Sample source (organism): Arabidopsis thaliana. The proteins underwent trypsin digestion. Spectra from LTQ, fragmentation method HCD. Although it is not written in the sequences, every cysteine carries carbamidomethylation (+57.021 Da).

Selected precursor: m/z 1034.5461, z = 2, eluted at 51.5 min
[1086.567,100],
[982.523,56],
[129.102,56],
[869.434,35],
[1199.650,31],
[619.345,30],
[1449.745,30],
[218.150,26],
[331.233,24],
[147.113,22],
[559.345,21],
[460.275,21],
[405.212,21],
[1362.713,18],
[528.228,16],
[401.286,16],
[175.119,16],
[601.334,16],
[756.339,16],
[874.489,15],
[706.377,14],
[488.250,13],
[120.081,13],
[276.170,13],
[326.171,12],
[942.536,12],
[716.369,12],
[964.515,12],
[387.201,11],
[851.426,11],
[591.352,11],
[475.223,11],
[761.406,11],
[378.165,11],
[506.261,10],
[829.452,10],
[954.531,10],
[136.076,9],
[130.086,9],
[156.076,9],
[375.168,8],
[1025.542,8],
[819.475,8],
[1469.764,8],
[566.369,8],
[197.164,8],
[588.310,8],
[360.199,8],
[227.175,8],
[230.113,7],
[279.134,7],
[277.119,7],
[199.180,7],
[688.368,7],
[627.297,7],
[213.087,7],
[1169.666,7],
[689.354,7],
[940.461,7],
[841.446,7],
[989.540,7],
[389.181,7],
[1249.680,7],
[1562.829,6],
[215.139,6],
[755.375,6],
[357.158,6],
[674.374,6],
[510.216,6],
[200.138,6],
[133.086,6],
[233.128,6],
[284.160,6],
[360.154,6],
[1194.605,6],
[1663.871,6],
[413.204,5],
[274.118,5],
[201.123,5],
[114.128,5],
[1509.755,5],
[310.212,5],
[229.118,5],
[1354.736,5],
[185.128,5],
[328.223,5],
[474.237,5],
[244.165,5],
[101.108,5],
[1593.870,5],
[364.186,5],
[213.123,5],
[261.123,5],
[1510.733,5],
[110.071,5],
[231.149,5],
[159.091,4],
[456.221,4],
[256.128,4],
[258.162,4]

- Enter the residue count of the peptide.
  The peptide has 18 residues.

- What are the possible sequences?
  KFETLSYLPDLSDVELAK
Estimated confidence: secure

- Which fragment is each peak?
  1086.567: y10 | 982.523: b8 | 129.102: y1-H2O | 869.434: b7 | 1199.650: y11 | 619.345: b5 | 1449.745: y13 | 218.150: y2 | 331.233: y3 | 147.113: y1 | 559.345: y5 | 460.275: y4 | 405.212: b3 | 1362.713: y12 | 528.228: int PDLSD | 601.334: b5-H2O | 874.489: y8 | 706.377: b6 | 488.250: b4-H2O | 120.081: immonium F | 276.170: b2 | 326.171: int LPD | 716.369: y13-H2O 2+ | 964.515: b8-H2O | 387.201: b3-H2O | 851.426: b7-H2O | 591.352: a5 | 761.406: y7 | 378.165: int FET | 506.261: b4 | 954.531: a8 | 136.076: immonium Y | 130.086: y1-NH3 | 1025.542: parent-H2O 2+ | 277.119: int FE | 688.368: b6-H2O | 627.297: int PDLSDV | 213.087: int PD | 689.354: b6-NH3 | 841.446: a7 | 1562.829: y14 | 215.139: int TL | 755.375: b13 2+ | 674.374: y6 | 200.138: y2-H2O | 360.154: int FET-H2O | 1194.605: b10 | 1663.871: y15 | 413.204: int PDLS | 201.123: y2-NH3 | 1509.755: b13 | 229.118: int DL | 185.128: int LA | 101.108: a1 | 364.186: int LSY | 258.162: b2-H2O

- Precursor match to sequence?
  Using the theoretical m/z of 1034.5461, one obtains an error of 0.0 ppm.